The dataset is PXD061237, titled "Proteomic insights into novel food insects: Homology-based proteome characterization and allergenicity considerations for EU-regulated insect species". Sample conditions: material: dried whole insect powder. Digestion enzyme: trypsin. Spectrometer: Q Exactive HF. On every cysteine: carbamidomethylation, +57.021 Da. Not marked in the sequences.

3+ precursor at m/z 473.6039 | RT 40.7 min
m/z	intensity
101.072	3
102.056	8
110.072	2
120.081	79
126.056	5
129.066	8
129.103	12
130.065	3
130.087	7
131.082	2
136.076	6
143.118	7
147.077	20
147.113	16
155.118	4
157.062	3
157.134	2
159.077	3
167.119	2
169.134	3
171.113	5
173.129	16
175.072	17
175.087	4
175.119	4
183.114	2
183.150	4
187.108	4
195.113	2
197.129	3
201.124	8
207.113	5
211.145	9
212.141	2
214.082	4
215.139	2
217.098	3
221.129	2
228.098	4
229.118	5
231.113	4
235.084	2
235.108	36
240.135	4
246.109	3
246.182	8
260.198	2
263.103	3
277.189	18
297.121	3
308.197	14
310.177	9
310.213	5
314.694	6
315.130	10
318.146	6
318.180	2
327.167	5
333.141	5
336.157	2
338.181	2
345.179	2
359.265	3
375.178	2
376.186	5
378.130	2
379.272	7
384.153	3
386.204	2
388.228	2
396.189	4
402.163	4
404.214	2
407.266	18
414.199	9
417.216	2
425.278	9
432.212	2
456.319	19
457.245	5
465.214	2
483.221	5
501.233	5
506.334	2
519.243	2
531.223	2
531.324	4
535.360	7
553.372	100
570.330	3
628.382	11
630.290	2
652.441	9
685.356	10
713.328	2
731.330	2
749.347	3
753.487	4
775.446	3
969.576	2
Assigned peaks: y1+ +K at 147.11; y2+ +V at 246.18; y3+ +L at 359.27; y4+ +P at 456.32; y5+ +P at 553.37; y5++ at 277.19; y6+ +V at 652.44; y7+ +T at 753.49; b2+ +SS at 175.07; b4+ +GT at 333.14; b5+ +V at 432.21; b6+ +S at 519.24; y1-H2O+ at 129.10; y1-NH3+ at 130.09; y9-H2O+ at 969.58; b2-H2O+ at 157.06; b3-H2O+ at 214.08; b4-H2O+ at 315.13; b5-H2O+ at 414.20; b6-H2O+ at 501.23; b8-H2O+ at 749.35; a2+ at 147.08; a5+ at 404.21; GT-CO internal at 131.08; GT internal at 159.08; PP-CO internal at 167.12; VP-CO internal at 169.13; TV-CO internal at 173.13; TV-H2O internal at 183.11; PL-CO internal at 183.15; VS internal at 187.11; PP internal at 195.11; VP internal at 197.13; TV internal at 201.12; SF-CO internal at 207.11; PL internal at 211.15; SF-H2O internal at 217.10; SGT-H2O internal at 228.10; SF internal at 235.11; SGT internal at 246.11; PPL internal at 308.20; PLV internal at 310.21; SFT-H2O internal at 318.15; SFT internal at 336.16; SGTV internal at 345.18; VPPL internal at 407.27; F immonium at 120.08
Proposed sequence: SSGTVSFTVPPLVK
Assignment confidence: very strong, 99%
Other possibilities: none found
PTMs: none
Elemental formula: C65H107N15O20
Bonds covered: 11 of 13
Source protein: Vitellogenin B (A0A4Y5R7W2)
Location: 527-540
Neutral mass: 1417.790 Da